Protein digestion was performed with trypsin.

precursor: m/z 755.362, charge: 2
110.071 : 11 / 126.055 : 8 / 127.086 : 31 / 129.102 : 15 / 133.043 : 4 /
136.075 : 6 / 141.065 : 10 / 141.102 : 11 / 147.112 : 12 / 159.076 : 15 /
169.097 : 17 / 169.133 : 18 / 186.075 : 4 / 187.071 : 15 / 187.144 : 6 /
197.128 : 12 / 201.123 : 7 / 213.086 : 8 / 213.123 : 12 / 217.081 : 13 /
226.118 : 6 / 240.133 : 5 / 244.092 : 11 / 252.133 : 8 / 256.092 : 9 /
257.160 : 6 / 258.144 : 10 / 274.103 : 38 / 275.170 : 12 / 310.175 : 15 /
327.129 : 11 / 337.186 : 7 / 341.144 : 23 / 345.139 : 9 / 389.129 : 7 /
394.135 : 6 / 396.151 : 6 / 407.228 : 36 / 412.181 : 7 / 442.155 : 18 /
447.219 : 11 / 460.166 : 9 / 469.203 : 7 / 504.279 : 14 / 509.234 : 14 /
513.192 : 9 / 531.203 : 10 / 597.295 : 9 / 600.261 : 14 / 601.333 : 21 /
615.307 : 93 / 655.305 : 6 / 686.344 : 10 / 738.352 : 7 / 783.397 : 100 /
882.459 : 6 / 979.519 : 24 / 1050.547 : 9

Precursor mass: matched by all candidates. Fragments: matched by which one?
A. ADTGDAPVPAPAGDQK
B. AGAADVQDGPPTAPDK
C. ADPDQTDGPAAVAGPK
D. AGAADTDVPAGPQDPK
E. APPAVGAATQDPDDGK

ADTGDAPVPAPAGDQK, option A. Match counts for b and y ions: 13 for A, 1 for B, 3 for C, 1 for D and 4 for E.

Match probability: 0.98
Peak labels: 147.11 -> y1; 275.17 -> y2; 447.22 -> y4; 615.31 -> y6; 686.34 -> y7; 783.40 -> y8; 882.46 -> y9; 979.52 -> y10; 1050.55 -> y11; 187.07 -> b2; 345.14 -> b4; 460.17 -> b5; 531.20 -> b6; 129.10 -> y1-H2O; 257.16 -> y2-H2O; 258.14 -> y2-NH3; 597.30 -> y6-H2O; 327.13 -> b4-H2O; 442.16 -> b5-H2O; 513.19 -> b6-H2O; 159.08 -> a2; 141.10 -> int AP-CO; 169.10 -> int AP; 169.13 -> int PV-CO; 197.13 -> int PV; 217.08 -> int DT; 226.12 -> int PAG; 240.13 -> int APA; 244.09 -> int DQ; 256.09 -> int DTG-H2O; 274.10 -> int DTG; 337.19 -> int PAPA; 341.14 -> int GDAP; 389.13 -> int DTGD; 469.20 -> int PAGDQ; 509.23 -> int PAPAGD